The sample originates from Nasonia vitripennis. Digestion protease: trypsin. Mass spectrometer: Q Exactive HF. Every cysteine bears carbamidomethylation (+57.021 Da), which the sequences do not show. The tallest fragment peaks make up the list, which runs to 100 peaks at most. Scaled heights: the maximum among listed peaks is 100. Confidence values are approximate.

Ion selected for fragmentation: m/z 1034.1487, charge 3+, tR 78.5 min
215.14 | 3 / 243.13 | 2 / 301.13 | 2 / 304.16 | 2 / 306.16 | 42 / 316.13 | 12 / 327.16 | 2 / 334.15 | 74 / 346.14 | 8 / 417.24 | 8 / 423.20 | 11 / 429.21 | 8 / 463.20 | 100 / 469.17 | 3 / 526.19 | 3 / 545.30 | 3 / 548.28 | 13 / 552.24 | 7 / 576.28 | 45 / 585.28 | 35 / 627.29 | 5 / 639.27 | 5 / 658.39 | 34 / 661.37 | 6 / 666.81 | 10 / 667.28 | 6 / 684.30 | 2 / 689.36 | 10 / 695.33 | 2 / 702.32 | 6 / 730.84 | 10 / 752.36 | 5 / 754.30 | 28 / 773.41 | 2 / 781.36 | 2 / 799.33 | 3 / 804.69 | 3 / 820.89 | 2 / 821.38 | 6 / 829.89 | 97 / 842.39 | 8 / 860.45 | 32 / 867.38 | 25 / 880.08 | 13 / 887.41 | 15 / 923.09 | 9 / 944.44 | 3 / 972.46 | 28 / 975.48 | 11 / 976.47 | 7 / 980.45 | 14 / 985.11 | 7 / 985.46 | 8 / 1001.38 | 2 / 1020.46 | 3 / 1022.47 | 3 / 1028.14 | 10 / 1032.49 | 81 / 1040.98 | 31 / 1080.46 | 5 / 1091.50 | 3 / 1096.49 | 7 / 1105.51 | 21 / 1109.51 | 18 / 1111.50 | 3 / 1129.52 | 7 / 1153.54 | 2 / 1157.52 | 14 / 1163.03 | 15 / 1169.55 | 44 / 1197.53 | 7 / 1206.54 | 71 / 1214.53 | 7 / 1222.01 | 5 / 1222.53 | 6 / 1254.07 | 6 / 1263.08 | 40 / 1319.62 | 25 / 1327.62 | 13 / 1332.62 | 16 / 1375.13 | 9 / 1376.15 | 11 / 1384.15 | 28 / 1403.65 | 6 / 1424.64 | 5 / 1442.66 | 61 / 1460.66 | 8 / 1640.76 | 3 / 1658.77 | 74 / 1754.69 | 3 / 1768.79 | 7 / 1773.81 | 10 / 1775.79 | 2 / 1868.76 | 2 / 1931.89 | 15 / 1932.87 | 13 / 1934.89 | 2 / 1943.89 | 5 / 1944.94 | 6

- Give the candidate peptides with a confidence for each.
  FWEIISDEHGIDPTGAYHGDSDLQLER (confidence 99%)

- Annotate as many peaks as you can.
  b3 463.20; y15++ 829.89; y9 1032.49; y15 1658.77; b2 334.15; y22++ 1206.54; b12 1442.66; b4 576.28; y10 1169.55; a2 306.16; y23++ 1263.08; y10++ 585.28; y5 658.39; y7 860.45; y19++ 1040.98; y18++ 972.46; y25++ 1384.15; y24++ 1319.62; y20++ 1105.51; y11 1332.62; y21++ 1163.03; y16++ 887.41; b17 1931.89; b9 1157.52; a4 548.28; b11 1327.62; y24+++ 880.08; internal-WE 316.13; y8 975.48; internal-HGID 423.20; y11++ 666.81; b5 689.36; y16 1773.81; y13++ 730.84; prec-H2O+++ 1028.14; y25-H2O++ 1375.13; y13 1460.66; y3 417.24; internal-WEI 429.21; y22-H2O++ 1197.53; b10 1214.53; b16 1768.79; y20-H2O++ 1096.49; y12 1403.65; a5 661.37; y23-H2O++ 1254.07; y15-NH3++ 821.38; y12++ 702.32; y18 1943.89; b22++ 1222.01; b12-H2O 1424.64; internal-PTGAYH 627.29; internal-EI-CO 215.14; y4 545.30; b8 1020.46; internal-SDEH 469.17; b14 1640.76; b14++ 820.89; y2 304.16; y6 773.41; internal-EI 243.13; internal-YH 301.13; internal-PTGA 327.16; y14++ 781.36